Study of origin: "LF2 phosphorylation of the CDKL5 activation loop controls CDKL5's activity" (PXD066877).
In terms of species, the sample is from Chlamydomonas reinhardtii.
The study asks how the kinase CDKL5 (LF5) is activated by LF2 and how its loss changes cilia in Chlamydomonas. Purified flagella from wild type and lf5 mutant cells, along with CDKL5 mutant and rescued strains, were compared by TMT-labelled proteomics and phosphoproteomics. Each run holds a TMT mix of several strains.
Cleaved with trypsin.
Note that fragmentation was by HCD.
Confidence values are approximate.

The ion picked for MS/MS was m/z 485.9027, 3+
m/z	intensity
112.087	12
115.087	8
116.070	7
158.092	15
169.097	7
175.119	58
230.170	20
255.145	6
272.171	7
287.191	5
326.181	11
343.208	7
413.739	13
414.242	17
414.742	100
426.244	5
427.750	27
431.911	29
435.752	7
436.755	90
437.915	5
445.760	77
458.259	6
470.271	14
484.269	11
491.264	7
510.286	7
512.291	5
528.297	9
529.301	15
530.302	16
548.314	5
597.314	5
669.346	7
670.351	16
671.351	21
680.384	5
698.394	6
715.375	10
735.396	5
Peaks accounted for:
Imm-R-NH3 112.087
y1-NH3 158.092
y1 175.119
cleaved tag 230.170
y2-NH3 255.145
y2 272.171
y4 470.271
y10-H3PO4++ 491.264
b4-CH4SO 528.297
y6-NH3 680.384
Peptide matches:
1. [+229.1629]-M[+15.9949]GTGS[+79.9663]ARPTPR [55%]
2. [+229.1629]-M[+15.9949]GT[+79.9663]GSARPTPR [35%]
These differ only in where the modification sits.
Taxon: Chlamydomonas reinhardtii
Observed mass: 1454.686 Da